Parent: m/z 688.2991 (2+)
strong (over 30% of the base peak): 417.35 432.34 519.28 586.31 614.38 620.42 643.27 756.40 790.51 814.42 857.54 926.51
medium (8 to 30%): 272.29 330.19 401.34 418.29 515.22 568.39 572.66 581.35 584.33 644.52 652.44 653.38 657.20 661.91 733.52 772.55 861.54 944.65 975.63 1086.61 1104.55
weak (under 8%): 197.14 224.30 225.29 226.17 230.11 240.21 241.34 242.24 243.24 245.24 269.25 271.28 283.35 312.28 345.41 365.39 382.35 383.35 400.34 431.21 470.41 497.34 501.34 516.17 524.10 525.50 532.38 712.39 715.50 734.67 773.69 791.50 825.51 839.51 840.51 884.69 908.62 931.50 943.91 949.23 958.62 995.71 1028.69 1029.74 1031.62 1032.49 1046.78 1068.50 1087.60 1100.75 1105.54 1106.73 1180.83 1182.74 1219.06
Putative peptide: [Formyl]-DADANAGLTSC[Carbamidomethyl]PR [90%]
Modified residues: formylation on the N-terminus and carbamidomethylation on C11; Elemental formula: C53H86N18O23S; Monoisotopic mass: 1374.5834 Da; Precursor mass error: +0.2 ppm; Cleavages seen: 10 of 12; Protein match: SH3 and PX domain-containing protein 2A (SH3PXD2A, Q5TCZ1); Taxon: Homo sapiens; Precursor neutral mass: 1374.584 Da
Fragment matches:
| m/z | ion |
|---|---|
| 197.14 | b2-H2O |
| 272.29 | y2 |
| 312.28 | b3-H2O |
| 330.19 | b3 |
| 401.34 | b4 |
| 432.34 | y3 |
| 497.34 | b5-H2O |
| 501.34 | y4-H2O |
| 515.22 | b5 |
| 516.17 | b5 M+1 |
| 519.28 | y4 |
| 568.39 | b6-H2O |
| 581.35 | y11++ |
| 586.31 | b6 |
| 620.42 | y5 |
| 643.27 | b7 |
| 715.50 | y6-H2O |
| 733.52 | y6 |
| 734.67 | y6 M+1 |
| 756.40 | b8 |
| 772.55 | y7-H2O |
| 773.69 | y7-H2O M+1 |
| 790.51 | y7 |
| 791.50 | y7 M+1 |
| 839.51 | b9-H2O |
| 857.54 | b9 |
| 861.54 | y8 |
| 926.51 | b10-H2O |
| 944.65 | b10 |
| 958.62 | y9-NH3 |
| 975.63 | y9 |
| 1028.69 | y10-H2O |
| 1086.61 | b11-H2O |
| 1104.55 | b11 |
| 1105.54 | b11 M+1 |

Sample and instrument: Organism of origin: Homo sapiens. Digested with trypsin. Recorded on LTQ Orbitrap Velos. Low-resolution MS/MS; allow 0.5 m/z on fragment masses.